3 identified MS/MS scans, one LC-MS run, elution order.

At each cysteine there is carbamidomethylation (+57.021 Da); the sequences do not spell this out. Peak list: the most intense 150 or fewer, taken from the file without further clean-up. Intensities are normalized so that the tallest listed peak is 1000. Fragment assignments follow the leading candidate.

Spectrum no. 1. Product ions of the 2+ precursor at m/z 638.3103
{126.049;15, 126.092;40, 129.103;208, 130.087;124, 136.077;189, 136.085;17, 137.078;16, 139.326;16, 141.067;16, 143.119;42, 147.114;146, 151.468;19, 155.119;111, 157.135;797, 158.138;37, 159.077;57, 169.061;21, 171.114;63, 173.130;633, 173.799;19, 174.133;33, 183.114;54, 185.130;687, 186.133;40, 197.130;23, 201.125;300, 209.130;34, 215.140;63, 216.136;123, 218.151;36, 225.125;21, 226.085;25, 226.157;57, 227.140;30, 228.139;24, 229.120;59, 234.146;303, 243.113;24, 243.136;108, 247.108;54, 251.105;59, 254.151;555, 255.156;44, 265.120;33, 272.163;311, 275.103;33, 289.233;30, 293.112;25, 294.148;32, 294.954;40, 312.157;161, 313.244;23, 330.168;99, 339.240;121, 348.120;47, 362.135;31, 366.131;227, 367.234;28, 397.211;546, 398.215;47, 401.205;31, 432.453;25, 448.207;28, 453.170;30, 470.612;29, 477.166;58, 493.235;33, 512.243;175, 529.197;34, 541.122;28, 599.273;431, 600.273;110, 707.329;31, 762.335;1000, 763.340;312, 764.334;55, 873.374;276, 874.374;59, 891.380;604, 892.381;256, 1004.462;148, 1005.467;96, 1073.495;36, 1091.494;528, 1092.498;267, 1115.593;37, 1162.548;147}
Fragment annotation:
| m/z | ion |
|---|---|
| 147.114 | y1 +K |
| 234.146 | y2 +S |
| 397.211 | y3 +Y |
| 512.243 | y4 +D |
| 599.273 | y5 +S |
| 762.335 | y6 +Y |
| 891.380 | y7 +E |
| 1004.462 | y8 +L |
| 1091.494 | y9 +S |
| 185.130 | b2 +LA |
| 272.163 | b3 +S |
| 129.103 | y1-H2O |
| 130.087 | y1-NH3 |
| 216.136 | y2-H2O |
| 873.374 | y7-H2O |
| 1073.495 | y9-H2O |
| 254.151 | b3-H2O |
| 367.234 | b4-H2O |
| 157.135 | a2 |
| 141.067 | internal-AS-H2O |
| 159.077 | internal-AS |
| 173.130 | internal-SL-CO |
| 183.114 | internal-SL-H2O |
| 201.125 | internal-SL |
| 215.140 | internal-LE-CO |
| 225.125 | internal-LE-H2O |
| 243.136 | internal-LE |
| 251.105 | internal-YS |
| 312.157 | internal-SLE-H2O |
| 330.168 | internal-SLE |
| 348.120 | internal-YSD-H2O |
| 366.131 | internal-YSD |
| 401.205 | internal-ASLE |
| 493.235 | internal-SLEY |
| 529.197 | internal-YSDY |
| 136.077 | immonium Y |
| 158.138 | a2 isotope |
| 174.133 | internal-SL-CO isotope |
| 186.133 | b2 isotope |
| 255.156 | b3-H2O isotope |
| 398.215 | y3 isotope |
| 600.273 | y5 isotope |
| 763.340 | y6 isotope |
| 874.374 | y7-H2O isotope |
| 892.381 | y7 isotope |
| 1005.467 | y8 isotope |
| 1092.498 | y9 isotope |
Shortlist:
- LASLEYSDYSK [99%]

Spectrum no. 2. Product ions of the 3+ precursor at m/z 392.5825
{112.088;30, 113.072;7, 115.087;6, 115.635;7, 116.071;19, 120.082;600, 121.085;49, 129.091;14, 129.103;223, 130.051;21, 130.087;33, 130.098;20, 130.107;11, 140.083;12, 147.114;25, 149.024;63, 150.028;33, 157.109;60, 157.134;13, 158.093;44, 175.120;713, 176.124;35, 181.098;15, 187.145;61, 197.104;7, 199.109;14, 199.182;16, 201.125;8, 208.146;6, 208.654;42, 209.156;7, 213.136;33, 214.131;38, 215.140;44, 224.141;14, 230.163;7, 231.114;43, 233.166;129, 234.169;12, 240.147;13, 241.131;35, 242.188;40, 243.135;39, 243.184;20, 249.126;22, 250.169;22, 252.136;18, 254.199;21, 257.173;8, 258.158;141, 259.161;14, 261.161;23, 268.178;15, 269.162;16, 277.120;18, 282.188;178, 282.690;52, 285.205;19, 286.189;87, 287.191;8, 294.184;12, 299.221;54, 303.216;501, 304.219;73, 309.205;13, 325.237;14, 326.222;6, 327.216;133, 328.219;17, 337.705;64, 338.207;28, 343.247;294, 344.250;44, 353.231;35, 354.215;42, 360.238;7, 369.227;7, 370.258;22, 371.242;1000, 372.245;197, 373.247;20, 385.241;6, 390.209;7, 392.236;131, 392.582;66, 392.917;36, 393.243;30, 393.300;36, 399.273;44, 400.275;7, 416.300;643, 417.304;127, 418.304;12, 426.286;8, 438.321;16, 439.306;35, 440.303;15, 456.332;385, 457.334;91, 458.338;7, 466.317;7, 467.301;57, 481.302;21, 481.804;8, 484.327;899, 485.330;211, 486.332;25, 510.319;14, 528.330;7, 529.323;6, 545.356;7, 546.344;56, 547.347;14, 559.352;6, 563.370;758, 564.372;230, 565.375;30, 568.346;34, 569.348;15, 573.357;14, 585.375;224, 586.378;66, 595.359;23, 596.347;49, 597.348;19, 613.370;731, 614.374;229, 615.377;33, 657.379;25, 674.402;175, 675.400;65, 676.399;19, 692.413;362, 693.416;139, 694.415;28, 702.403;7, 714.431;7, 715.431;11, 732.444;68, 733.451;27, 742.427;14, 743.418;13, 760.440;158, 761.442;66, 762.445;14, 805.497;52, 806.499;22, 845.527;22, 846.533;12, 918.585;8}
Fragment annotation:
| m/z | ion |
|---|---|
| 175.120 | y1 +R |
| 303.216 | y2 +K |
| 416.300 | y3 +L |
| 208.654 | y3++ |
| 563.370 | y4 +F |
| 282.188 | y4++ |
| 692.413 | y5 +E |
| 805.497 | y6 +L |
| 918.585 | y7 +L |
| 510.319 | y8++ +T |
| 258.158 | b2 +RT |
| 371.242 | b3 +L |
| 484.327 | b4 +L |
| 613.370 | b5 +E |
| 760.440 | b6 +F |
| 157.109 | y1-H2O |
| 158.093 | y1-NH3 |
| 285.205 | y2-H2O |
| 286.189 | y2-NH3 |
| 399.273 | y3-NH3 |
| 545.356 | y4-H2O |
| 546.344 | y4-NH3 |
| 674.402 | y5-H2O |
| 337.705 | y5-H2O++ |
| 240.147 | b2-H2O |
| 241.131 | b2-NH3 |
| 353.231 | b3-H2O |
| 354.215 | b3-NH3 |
| 466.317 | b4-H2O |
| 467.301 | b4-NH3 |
| 595.359 | b5-H2O |
| 596.347 | b5-NH3 |
| 742.427 | b6-H2O |
| 743.418 | b6-NH3 |
| 230.163 | a2 |
| 343.247 | a3 |
| 456.332 | a4 |
| 585.375 | a5 |
| 732.444 | a6 |
| 392.582 | p+++ |
| 187.145 | internal-TL-CO |
| 215.140 | internal-TL |
| 233.166 | internal-FL-CO |
| 242.188 | internal-LK |
| 243.135 | internal-LE |
| 249.126 | internal-EF-CO |
| 261.161 | internal-FL |
| 277.120 | internal-EF |
| 112.088 | immonium R-NH3 |
| 120.082 | immonium F |
| 121.085 | immonium F isotope |
| 176.124 | y1 isotope |
| 209.156 | y3++ isotope |
| 234.169 | internal-FL-CO isotope |
| 259.161 | b2 isotope |
| 282.690 | y4++ isotope |
| 287.191 | y2-NH3 isotope |
| 304.219 | y2 isotope |
| 338.207 | y5-H2O++ isotope |
| 344.250 | a3 isotope |
| 372.245 | b3 isotope |
| 373.247 | b3 2nd isotope |
| 392.917 | p+++ isotope |
| 400.275 | y3-NH3 isotope |
| 417.304 | y3 isotope |
| 418.304 | y3 2nd isotope |
| 457.334 | a4 isotope |
| 458.338 | a4 2nd isotope |
| 485.330 | b4 isotope |
| 486.332 | b4 2nd isotope |
| 547.347 | y4-NH3 isotope |
| 564.372 | y4 isotope |
| 565.375 | y4 2nd isotope |
| 586.378 | a5 isotope |
| 597.348 | b5-NH3 isotope |
| 614.374 | b5 isotope |
| 615.377 | b5 2nd isotope |
| 675.400 | y5-H2O isotope |
| 676.399 | y5-H2O 2nd isotope |
| 693.416 | y5 isotope |
| 694.415 | y5 2nd isotope |
| 733.451 | a6 isotope |
| 761.442 | b6 isotope |
| 762.445 | b6 2nd isotope |
| 806.499 | y6 isotope |
Shortlist:
- RTLLEFLKR [99%]

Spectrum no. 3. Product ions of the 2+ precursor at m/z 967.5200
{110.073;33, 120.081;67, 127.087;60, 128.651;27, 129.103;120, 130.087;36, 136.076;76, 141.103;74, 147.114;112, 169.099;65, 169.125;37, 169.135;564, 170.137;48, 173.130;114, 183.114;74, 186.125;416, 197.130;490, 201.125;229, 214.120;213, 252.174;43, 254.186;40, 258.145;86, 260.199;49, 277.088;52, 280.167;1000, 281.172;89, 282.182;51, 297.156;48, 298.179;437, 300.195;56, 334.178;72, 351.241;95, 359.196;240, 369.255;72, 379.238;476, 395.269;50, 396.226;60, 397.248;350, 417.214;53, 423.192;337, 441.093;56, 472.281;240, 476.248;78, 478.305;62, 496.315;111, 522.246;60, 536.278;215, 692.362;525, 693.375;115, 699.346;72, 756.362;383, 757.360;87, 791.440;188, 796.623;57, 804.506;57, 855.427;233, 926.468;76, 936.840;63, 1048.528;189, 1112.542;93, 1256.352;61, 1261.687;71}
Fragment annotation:
| m/z | ion |
|---|---|
| 147.114 | y1 +K |
| 423.192 | y3 +M(ox)E |
| 536.278 | y4 +I |
| 699.346 | y5 +Y |
| 756.362 | y6 +G |
| 855.427 | y7 +V |
| 926.468 | y8 +A |
| 1112.542 | y10 +DA |
| 214.120 | b2 +NV |
| 129.103 | y1-H2O |
| 130.087 | y1-NH3 |
| 258.145 | y2-H2O |
| 359.196 | y3-CH4SO |
| 472.281 | y4-CH4SO |
| 692.362 | y6-CH4SO |
| 791.440 | y7-CH4SO |
| 804.506 | b8-H2O |
| 186.125 | a2 |
| 280.167 | internal-PVT-H2O |
| 282.182 | internal-VTV-H2O |
| 298.179 | internal-PVT |
| 300.195 | internal-VTV |
| 334.178 | internal-GYI |
| 397.248 | internal-VPVT |
| 496.315 | internal-PVTVV |
| 136.076 | immonium Y |
| 281.172 | internal-PVT-H2O isotope |
| 757.360 | y6 isotope |
Shortlist:
- NVPVTVVLDAAVGYIM(ox)EK [99%]

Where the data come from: The biological material was derived from Homo sapiens. Dissociation method: HCD.